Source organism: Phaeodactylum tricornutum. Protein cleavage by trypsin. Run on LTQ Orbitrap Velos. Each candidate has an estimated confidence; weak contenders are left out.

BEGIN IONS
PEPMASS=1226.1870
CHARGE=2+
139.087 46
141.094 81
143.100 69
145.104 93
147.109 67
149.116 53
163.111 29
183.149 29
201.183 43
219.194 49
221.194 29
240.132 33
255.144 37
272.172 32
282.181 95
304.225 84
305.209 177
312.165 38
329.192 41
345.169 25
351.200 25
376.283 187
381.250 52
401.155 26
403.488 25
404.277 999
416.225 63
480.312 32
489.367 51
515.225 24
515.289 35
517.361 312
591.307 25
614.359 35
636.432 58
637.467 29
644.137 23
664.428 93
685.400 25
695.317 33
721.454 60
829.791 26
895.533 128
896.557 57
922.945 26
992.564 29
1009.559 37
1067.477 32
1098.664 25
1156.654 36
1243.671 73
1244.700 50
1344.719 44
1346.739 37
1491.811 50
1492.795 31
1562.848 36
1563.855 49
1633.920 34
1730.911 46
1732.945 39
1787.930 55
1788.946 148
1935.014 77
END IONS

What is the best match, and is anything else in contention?
[+304.2054]-VLFGPAAFTSFNPLAVVSGPR [99%]

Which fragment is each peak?
240.132 = internal PAA, 255.144 = y2-NH3, 272.172 = y2, 282.181 = internal PLA, 305.209 = cleaved tag, 312.165 = y3-NH3, 329.192 = y3, 376.283 = a1, 381.250 = internal PLAV, 404.277 = b1, 416.225 = y4, 489.367 = a2, 515.289 = y5, 517.361 = b2, 614.359 = y6, 636.432 = a3, 664.428 = b3, 685.400 = y7, 721.454 = b4, 895.533 = y9, 992.564 = y10-NH3, 1009.559 = y10, 1156.654 = y11, 1243.671 = y12, 1344.719 = y13, 1491.811 = y14, 1562.848 = y15, 1563.855 = y15 13C, 1730.911 = y17, 1787.930 = y18, 1935.014 = y19

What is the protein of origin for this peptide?
U3 small nucleolar RNA-associated protein 15 C-terminal domain-containing protein (PHATRDRAFT_43713, B7FT74), residues 83 to 103.